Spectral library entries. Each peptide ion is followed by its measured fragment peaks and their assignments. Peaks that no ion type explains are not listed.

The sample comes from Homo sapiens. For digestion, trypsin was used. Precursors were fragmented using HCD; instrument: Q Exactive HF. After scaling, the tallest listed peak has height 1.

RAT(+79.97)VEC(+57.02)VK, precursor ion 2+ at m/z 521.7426
112.088 -- 0.016 (imm R-NH3)
129.103 -- 0.176 (y1-H2O)
130.087 -- 0.087 (y1-NH3)
133.044 -- 0.038 (imm C(cam))
147.113 -- 0.147 (y1)
228.146 -- 0.038 (b2)
246.182 -- 0.043 (y2)
311.184 -- 0.054 (b3-H3PO4)
406.213 -- 0.031 (y3)
410.253 -- 0.024 (b4-H3PO4)
472.754 -- 1.000 (precursor-H3PO4²⁺)
513.228 -- 0.015 (precursor-NH3²⁺)
535.256 -- 0.026 (y4)
539.296 -- 0.034 (b5-H3PO4)
634.326 -- 0.055 (y5)
637.272 -- 0.053 (b5)
699.326 -- 0.049 (b6-H3PO4)
717.363 -- 0.017 (y6-H3PO4)
797.302 -- 0.048 (b6)
798.397 -- 0.054 (b7-H3PO4)
896.375 -- 0.026 (b7)
Certainty: confident

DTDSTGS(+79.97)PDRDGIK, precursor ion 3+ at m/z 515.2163
129.103 -- 0.595 (y1-H2O)
130.087 -- 0.123 (y1-NH3)
147.113 -- 0.348 (y1)
189.088 -- 0.951 (a2)
199.072 -- 0.376 (b2-H2O)
217.083 -- 0.532 (b2)
314.099 -- 0.179 (b3-H2O)
317.219 -- 0.331 (y3)
400.718 -- 0.268 (y7²⁺)
432.247 -- 0.081 (y4)
435.228 -- 0.128 (y8-H3PO4²⁺)
463.740 -- 0.537 (y9-H3PO4²⁺)
484.217 -- 0.075 (y8²⁺)
557.780 -- 0.563 (y11-H3PO4²⁺)
563.252 -- 0.145 (y10²⁺)
588.349 -- 0.096 (y5)
606.765 -- 0.191 (y11²⁺)
615.294 -- 1.000 (y12-H3PO4²⁺)
664.283 -- 0.297 (y12²⁺)
800.428 -- 0.137 (y7)
Certainty: confident

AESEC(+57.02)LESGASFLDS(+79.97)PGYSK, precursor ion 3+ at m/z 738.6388
120.081 -- 1.000 (imm F)
129.103 -- 0.184 (y1-H2O)
136.076 -- 0.132 (imm Y)
147.113 -- 0.180 (y1)
173.093 -- 0.359 (a2)
201.088 -- 0.338 (b2)
234.146 -- 0.339 (y2)
397.209 -- 0.175 (y3)
473.702 -- 0.120 (y8²⁺)
551.284 -- 0.672 (y5)
577.194 -- 0.164 (b5)
620.306 -- 0.123 (y6-H3PO4)
718.282 -- 0.164 (y6)
735.332 -- 0.466 (y7-H3PO4)
833.310 -- 0.278 (y7)
848.416 -- 0.314 (y8-H3PO4)
945.362 -- 0.120 (b9-H2O)
946.393 -- 0.226 (y8)
1082.515 -- 0.192 (y10-H3PO4)
1093.464 -- 0.150 (y9)
1103.433 -- 0.121 (b11-H2O)
Certainty: confident

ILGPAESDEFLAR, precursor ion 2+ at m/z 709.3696
120.081 -- 0.328 (imm F)
175.119 -- 0.580 (y1)
199.180 -- 0.787 (a2)
226.118 -- 0.312 (int(GPA))
227.176 -- 0.242 (b2)
246.156 -- 0.171 (y2)
298.140 -- 0.124 (int(PAE))
355.161 -- 0.121 (int(GPAE))
506.307 -- 0.170 (y4)
567.776 -- 0.364 (y10²⁺)
635.344 -- 0.269 (y5)
750.378 -- 0.322 (y6)
837.411 -- 0.929 (y7)
966.450 -- 0.753 (y8)
1037.488 -- 0.561 (y9)
1134.547 -- 0.266 (y10)
1191.563 -- 1.000 (y11)
Certainty: confident

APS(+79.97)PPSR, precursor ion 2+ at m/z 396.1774
141.103 -- 0.183 (a2)
167.082 -- 0.261 (int(PS-H2O))
169.098 -- 0.246 (b2)
175.120 -- 0.058 (y1)
185.093 -- 0.011 (int(PS))
228.633 -- 0.260 (y4²⁺)
237.064 -- 0.024 (int(PS(+79.97)-CO))
238.120 -- 0.095 (b3-H3PO4)
262.152 -- 0.046 (y2)
263.144 -- 0.861 (y5-H3PO4²⁺)
265.059 -- 0.162 (int(PS(+79.97)))
311.670 -- 0.208 (y6-H3PO4²⁺)
318.086 -- 0.011 (b3-H2O)
336.097 -- 0.147 (b3)
341.194 -- 0.014 (y3-H2O)
342.178 -- 0.017 (y3-NH3)
347.188 -- 0.032 (precursor-H3PO4²⁺)
351.654 -- 0.010 (y6-H2O²⁺)
359.205 -- 0.519 (y3)
360.659 -- 1.000 (y6²⁺)
438.247 -- 0.027 (y4-H2O)
439.232 -- 0.017 (y4-NH3)
456.258 -- 0.827 (y4)
525.280 -- 0.355 (y5-H3PO4)
605.246 -- 0.015 (y5-H2O)
622.333 -- 0.108 (y6-H3PO4)
623.257 -- 0.109 (y5)
720.311 -- 0.021 (y6)
Certainty: confident